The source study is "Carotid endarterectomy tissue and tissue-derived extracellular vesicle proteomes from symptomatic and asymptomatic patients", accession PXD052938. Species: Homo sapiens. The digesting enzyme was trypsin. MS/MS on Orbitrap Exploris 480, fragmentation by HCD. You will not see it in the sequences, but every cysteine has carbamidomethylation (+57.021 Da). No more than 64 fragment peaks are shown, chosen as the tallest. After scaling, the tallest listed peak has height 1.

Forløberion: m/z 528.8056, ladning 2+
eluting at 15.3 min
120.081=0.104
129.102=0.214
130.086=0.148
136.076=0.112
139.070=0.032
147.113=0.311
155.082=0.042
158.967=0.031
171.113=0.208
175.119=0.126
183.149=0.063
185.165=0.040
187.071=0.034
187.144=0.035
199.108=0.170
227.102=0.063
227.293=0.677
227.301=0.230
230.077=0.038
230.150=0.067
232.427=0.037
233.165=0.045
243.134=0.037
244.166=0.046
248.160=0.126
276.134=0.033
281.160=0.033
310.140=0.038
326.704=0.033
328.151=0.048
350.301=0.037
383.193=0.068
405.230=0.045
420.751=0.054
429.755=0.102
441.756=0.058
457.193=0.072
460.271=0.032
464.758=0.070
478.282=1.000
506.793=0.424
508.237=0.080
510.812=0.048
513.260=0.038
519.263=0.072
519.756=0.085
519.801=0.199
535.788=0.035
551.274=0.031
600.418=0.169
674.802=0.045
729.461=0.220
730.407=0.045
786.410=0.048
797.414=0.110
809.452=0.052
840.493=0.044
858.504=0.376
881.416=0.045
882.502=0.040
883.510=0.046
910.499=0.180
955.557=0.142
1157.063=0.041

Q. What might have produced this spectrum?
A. TPEELRAIK 99%

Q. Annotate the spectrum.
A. y1-H2O (129.102), y1-NH3 (130.086), y1 (147.113), a2 (171.113), b2 (199.108), internal PE (227.102), internal EL (243.134), b3-H2O (310.140), b3 (328.151), y7-H2O(2+) (420.751), y7(2+) (429.755), b4 (457.193), y8(2+) (478.282), p-H2O(2+) (519.801), y5 (600.418), y6 (729.461), b7 (797.414), y7-H2O (840.493), y7 (858.504), a8 (882.502), b8 (910.499), y8 (955.557)